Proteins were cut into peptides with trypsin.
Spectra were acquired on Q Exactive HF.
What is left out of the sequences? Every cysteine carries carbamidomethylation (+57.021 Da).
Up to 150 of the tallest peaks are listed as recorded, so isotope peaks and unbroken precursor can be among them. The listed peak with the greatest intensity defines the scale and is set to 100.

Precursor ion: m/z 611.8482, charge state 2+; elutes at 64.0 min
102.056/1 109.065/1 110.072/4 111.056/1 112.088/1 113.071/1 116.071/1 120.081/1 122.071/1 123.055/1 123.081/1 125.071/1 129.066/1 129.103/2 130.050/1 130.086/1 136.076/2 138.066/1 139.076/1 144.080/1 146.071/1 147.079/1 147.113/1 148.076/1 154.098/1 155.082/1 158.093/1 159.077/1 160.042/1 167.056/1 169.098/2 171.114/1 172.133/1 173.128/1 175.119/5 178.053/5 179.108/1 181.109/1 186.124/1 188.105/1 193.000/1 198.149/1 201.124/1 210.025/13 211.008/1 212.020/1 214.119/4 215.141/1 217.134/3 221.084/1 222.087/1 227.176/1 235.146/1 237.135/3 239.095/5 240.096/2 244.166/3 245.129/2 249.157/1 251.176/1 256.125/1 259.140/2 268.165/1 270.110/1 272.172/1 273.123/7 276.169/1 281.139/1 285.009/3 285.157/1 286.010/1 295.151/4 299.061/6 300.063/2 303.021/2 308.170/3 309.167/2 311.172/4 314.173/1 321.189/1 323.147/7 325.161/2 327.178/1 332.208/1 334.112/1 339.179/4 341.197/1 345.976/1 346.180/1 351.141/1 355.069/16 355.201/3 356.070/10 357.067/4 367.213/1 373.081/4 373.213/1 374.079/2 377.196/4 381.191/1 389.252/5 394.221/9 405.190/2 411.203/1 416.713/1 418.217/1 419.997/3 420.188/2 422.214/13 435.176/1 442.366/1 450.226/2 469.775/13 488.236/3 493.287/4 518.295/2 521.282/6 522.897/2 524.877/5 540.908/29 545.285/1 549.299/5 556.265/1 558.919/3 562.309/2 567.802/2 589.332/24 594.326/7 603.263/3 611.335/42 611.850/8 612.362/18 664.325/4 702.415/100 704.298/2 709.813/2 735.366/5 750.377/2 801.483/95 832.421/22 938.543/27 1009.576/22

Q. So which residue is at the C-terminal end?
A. Arginine (R)

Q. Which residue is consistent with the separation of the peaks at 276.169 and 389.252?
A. The difference is 113.083, which corresponds to leucine or isoleucine (L/I), residue mass 113.084.

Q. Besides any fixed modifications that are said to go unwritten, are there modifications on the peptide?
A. Negative.

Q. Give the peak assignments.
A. E immonium at 102.056, H immonium at 110.072, R-NH3 immonium at 112.088, y1-NH3 at 158.093, y1 at 175.119, a2 at 186.124, b2 at 214.119, internal-LT at 215.141, internal-HV at 237.135, y2-NH3 at 259.140, y2 at 276.169, b3 at 285.157, internal-AHV at 308.170, internal-LAE at 314.173, internal-NAH at 323.147, y3 at 389.252, a4 at 394.221, b4-NH3 at 405.190, b4 at 422.214, y8 2+ at 469.775, a5 at 493.287, y4 at 518.295, b5 at 521.282, y10 2+ at 562.309, y5 at 589.332, parent 2+ at 611.850, y6 at 702.415, y7 at 801.483, y8 at 938.543, y9 at 1009.576

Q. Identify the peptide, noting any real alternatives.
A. VNAHVLAELTR (confident, 99%)

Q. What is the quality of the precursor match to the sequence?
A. We calculate m/z 611.8488, so the error is -0.9 ppm.

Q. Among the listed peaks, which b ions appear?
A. b2, b3, b4 and b5.